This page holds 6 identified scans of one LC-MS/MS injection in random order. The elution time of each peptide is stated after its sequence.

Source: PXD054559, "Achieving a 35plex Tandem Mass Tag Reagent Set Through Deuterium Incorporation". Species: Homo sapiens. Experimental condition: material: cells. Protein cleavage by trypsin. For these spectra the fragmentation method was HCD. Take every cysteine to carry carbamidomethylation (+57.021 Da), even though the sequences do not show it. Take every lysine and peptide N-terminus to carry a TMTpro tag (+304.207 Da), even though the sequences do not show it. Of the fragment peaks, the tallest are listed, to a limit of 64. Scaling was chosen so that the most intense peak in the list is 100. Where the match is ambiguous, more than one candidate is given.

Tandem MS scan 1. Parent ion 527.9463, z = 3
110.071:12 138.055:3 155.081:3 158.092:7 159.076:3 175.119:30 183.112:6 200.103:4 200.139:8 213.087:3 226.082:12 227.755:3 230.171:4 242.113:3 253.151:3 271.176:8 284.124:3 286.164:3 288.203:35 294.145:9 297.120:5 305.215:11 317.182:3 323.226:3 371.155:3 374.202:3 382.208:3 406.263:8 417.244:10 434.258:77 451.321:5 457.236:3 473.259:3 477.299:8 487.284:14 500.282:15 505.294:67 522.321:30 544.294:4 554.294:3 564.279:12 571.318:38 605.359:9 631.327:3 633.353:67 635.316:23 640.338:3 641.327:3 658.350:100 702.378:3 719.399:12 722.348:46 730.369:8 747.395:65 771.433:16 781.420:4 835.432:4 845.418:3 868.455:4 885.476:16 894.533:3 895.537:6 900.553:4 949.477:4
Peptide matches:
  EAQNLSAM[Oxidation]EIR (prob. 0.99)
Ion assignments:
y1-NH3 158.092
SA internal 159.076
y1 175.119
AQ internal 200.103
y2-NH3 271.176
y2 288.203
intact tag 305.215
a1 406.263
y3 417.244
b1 434.258
a2 477.299
b2-H2O 487.284
y4-CH4SO 500.282
b2 505.294
y4 564.279
y5-CH4SO 571.318
a3 605.359
b3 633.353
y5 635.316
y6-CH4SO 658.350
a4 719.399
y6 722.348
b4-NH3 730.369
b4 747.395
y7-CH4SO 771.433
y7 835.432
y8-CH4SO 885.476
y8 949.477
RT: 21.0 min

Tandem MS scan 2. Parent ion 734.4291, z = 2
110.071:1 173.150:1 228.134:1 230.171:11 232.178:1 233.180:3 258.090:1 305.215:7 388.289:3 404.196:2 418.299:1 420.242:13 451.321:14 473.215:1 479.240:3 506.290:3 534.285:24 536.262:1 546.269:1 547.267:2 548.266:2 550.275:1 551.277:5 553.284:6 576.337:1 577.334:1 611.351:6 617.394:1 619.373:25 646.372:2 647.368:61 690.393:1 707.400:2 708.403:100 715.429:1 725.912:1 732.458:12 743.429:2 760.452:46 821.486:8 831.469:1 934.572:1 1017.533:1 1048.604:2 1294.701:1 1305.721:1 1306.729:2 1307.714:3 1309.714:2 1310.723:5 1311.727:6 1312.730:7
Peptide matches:
  DNLIPCK (prob. 0.99)
Ion assignments:
NL internal 228.134
PC internal 258.090
intact tag 305.215
b1 420.242
y1 451.321
a2 506.290
b2 534.285
y2 611.351
a3 619.373
b3 647.368
y3-H2O 690.393
y3 708.403
prec-NH3^2+ 725.912
a4 732.458
b4-NH3 743.429
b4 760.452
y4 821.486
y5 934.572
b6 1017.533
y6 1048.604
RT: 42.7 min

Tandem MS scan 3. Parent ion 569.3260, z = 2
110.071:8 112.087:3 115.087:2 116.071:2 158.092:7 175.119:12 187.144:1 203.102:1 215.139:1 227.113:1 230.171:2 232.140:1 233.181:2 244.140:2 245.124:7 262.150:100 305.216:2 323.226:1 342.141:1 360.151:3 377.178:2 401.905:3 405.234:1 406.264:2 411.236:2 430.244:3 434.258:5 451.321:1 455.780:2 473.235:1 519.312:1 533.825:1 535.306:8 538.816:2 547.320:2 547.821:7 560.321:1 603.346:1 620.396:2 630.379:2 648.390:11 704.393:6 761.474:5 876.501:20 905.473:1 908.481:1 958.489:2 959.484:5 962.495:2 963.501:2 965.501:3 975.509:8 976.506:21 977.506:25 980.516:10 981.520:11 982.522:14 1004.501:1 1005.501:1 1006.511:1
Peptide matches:
  ETLLDSR (prob. 0.99)
Ion assignments:
R-NH3 immonium 112.087
y1-NH3 158.092
y1 175.119
TL-CO internal 187.144
TL internal 215.139
y2-H2O 244.140
y2-NH3 245.124
y2 262.150
intact tag 305.216
y3-NH3 360.151
y3 377.178
a1 406.264
b1 434.258
y4-NH3 473.235
b2 535.306
prec-H2O^2+ 560.321
y5 603.346
a3 620.396
b3-H2O 630.379
b3 648.390
y6 704.393
b4 761.474
b5 876.501
RT: 24.1 min

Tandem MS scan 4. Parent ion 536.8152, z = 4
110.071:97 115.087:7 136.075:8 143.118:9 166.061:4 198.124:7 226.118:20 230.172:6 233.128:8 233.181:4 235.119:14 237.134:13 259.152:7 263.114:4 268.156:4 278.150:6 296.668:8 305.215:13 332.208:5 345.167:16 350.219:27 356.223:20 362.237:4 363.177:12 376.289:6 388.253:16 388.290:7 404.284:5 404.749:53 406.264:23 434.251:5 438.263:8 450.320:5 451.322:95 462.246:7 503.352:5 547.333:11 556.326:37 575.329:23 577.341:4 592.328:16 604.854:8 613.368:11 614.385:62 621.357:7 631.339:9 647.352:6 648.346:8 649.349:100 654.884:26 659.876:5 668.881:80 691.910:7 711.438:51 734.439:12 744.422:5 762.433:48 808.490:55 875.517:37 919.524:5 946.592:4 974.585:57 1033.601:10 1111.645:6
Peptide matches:
  TEGGILVHPQPPYK (prob. 0.99)
Ion assignments:
H immonium 110.071
Y immonium 136.075
PQ-CO internal 198.124
PQ internal 226.118
HP internal 235.119
VH internal 237.134
intact tag 305.215
LVH internal 350.219
y3^2+ 356.223
HPQ internal 363.177
y4^2+ 404.749
b1 406.264
y1 451.322
VHPQ internal 462.246
b8^2+ 556.326
b3 592.328
b9^2+ 604.854
y2 614.385
a4 621.357
b4-H2O 631.339
b4 649.349
b10-H2O^2+ 659.876
b10^2+ 668.881
y9^2+ 691.910
y3 711.438
a5 734.439
b5-H2O 744.422
b5 762.433
y4 808.490
b6 875.517
y5-NH3 919.524
a7 946.592
b7 974.585
y6 1033.601
b8 1111.645
RT: 46.0 min

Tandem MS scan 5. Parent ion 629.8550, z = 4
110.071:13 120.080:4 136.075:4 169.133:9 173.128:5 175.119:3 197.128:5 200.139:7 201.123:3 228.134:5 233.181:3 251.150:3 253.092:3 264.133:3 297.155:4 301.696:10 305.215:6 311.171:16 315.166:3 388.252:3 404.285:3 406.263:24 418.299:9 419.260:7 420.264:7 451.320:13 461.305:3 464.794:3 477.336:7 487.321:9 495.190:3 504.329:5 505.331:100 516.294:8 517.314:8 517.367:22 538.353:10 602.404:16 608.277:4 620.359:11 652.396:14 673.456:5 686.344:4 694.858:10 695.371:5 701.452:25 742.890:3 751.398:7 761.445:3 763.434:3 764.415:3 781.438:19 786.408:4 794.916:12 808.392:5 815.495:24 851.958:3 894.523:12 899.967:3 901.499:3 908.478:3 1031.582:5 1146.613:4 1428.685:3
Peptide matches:
  TVPVNLSLNQDHLENSK (prob. 0.99)
Ion assignments:
H immonium 110.071
VP-CO internal 169.133
LS-CO internal 173.128
VP internal 197.128
NL-CO internal 200.139
LS internal 201.123
NL internal 228.134
HL internal 251.150
DH internal 253.092
NLS-H2O internal 297.155
intact tag 305.215
PVN internal 311.171
NLS internal 315.166
b1 406.263
y1 451.320
a2 477.336
b2-H2O 487.321
b2 505.331
y6^2+ 516.294
y2 538.353
y3 652.396
a4 673.456
y9-NH3^2+ 686.344
y9^2+ 694.858
b4 701.452
y10-NH3^2+ 742.890
y10^2+ 751.398
y4-H2O 763.434
y4-NH3 764.415
y4 781.438
y11-NH3^2+ 786.408
y11^2+ 794.916
b5 815.495
y5 894.523
y13-NH3^2+ 899.967
y13^2+ 908.478
y6 1031.582
y7 1146.613
RT: 55.5 min

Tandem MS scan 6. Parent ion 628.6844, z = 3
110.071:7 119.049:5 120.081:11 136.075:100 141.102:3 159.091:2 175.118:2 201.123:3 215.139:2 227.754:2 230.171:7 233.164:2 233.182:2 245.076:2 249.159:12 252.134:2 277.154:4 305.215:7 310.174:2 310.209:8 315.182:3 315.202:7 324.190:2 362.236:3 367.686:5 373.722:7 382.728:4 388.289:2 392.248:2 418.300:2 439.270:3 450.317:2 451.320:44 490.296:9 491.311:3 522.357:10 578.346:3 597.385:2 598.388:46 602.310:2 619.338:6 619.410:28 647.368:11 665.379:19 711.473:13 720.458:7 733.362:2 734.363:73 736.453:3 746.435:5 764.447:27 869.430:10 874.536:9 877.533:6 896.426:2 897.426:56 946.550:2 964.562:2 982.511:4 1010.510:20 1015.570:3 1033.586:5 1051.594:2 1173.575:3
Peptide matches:
  GQEDYIYLFK (prob. 0.99)
Ion assignments:
F immonium 120.081
Y immonium 136.075
ED internal 245.076
YI-CO internal 249.159
YI internal 277.154
intact tag 305.215
b1 362.236
y1 451.320
b2 490.296
y2 598.388
b3-NH3 602.310
b3 619.338
y3 711.473
b4 734.363
a5 869.430
y4 874.536
b5 897.426
a6 982.511
b6 1010.510
b7 1173.575
RT: 78.8 min